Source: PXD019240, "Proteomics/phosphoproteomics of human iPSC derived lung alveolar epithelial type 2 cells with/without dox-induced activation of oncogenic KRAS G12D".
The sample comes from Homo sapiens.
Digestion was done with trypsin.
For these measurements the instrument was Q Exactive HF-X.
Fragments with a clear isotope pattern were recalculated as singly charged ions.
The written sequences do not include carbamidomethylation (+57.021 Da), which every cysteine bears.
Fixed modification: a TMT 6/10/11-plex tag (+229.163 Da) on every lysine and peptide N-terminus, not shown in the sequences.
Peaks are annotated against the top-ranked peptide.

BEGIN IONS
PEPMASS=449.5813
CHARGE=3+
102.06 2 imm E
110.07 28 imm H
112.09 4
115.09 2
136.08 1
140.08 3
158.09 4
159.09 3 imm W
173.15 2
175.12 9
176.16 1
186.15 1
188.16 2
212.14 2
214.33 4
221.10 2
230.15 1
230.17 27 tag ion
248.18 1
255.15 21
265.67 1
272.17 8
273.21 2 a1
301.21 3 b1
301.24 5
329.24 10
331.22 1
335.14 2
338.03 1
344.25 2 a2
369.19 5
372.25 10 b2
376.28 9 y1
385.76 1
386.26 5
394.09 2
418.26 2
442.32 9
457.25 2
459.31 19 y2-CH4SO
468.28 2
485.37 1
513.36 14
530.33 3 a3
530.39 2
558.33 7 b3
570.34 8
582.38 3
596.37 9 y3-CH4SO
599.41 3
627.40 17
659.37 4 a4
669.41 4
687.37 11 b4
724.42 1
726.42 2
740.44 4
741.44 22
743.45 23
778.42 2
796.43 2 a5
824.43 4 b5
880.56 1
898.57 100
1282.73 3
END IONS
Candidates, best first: {"AAWEHM[Oxidation]K": 0.99}
Modifications: oxidation on M6
Molecular formula: C55[13C]8H97N13[15N]2O15S
Monoisotopic mass: 1345.7218 Da
Precursor error: +0.2 ppm
Explained intensity: 31%
Cleavages seen: 6 of 6
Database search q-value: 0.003
Organism: Homo sapiens
Order taken from the database: none